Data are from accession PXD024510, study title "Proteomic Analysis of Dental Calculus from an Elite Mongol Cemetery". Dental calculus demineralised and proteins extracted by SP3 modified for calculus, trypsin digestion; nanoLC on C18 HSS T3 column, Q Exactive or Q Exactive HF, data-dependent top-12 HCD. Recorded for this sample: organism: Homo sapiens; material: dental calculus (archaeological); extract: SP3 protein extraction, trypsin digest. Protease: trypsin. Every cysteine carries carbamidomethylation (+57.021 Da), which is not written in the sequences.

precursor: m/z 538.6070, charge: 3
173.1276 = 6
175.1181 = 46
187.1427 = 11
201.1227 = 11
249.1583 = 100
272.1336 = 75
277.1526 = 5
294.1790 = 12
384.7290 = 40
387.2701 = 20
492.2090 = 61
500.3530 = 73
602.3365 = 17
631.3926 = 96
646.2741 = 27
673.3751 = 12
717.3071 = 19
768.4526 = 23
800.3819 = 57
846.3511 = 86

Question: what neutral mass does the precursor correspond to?
The m/z less the proton mass (1.00728), all multiplied by 3, is 1612.799 Da.

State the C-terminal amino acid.
Arginine, written R.

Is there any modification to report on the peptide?
No reportable modification.

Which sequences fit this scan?
RDGWMAEHMLVLR
P(correct): 0.99

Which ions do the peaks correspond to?
631.3926 (y5), 846.3511 (b7), 272.1336 (b2), 500.3530 (y4), 492.2090 (b8(2+)), 175.1181 (y1), 384.7290 (y6(2+)), 646.2741 (b5), 768.4526 (y6), 387.2701 (y3), 717.3071 (b6)